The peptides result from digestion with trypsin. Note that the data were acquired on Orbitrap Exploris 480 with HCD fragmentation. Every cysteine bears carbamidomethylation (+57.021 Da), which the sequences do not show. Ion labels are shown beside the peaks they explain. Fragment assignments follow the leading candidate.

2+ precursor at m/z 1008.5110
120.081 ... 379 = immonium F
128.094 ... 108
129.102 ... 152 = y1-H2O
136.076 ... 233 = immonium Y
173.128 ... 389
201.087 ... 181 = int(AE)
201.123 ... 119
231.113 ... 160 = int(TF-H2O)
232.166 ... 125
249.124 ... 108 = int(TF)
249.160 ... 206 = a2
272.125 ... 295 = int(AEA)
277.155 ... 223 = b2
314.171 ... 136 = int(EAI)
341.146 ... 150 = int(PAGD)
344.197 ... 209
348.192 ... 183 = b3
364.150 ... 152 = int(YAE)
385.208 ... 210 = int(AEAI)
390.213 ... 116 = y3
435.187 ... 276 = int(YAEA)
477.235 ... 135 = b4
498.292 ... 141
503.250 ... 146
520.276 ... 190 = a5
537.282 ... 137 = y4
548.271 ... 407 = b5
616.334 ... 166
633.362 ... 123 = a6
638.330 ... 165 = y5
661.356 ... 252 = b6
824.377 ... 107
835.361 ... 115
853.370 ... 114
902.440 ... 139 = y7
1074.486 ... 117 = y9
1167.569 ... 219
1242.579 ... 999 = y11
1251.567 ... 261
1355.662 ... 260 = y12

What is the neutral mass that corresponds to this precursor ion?
2015.007 Da, found by subtracting 1.00728 from the m/z and multiplying the difference by 2.

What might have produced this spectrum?
LYAEAILPAGDTYTFWGK (almost certain, 99%)

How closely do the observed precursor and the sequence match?
The error is +1.7 ppm relative to the theoretical m/z of 1008.5093.

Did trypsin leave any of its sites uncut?
No.

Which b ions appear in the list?
b2, b3, b4, b5 and b6.

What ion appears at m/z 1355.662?
Assignment for m/z 1355.662: y12, i.e. the last 12 residues (LPAGDTYTFWGK), charge 1+.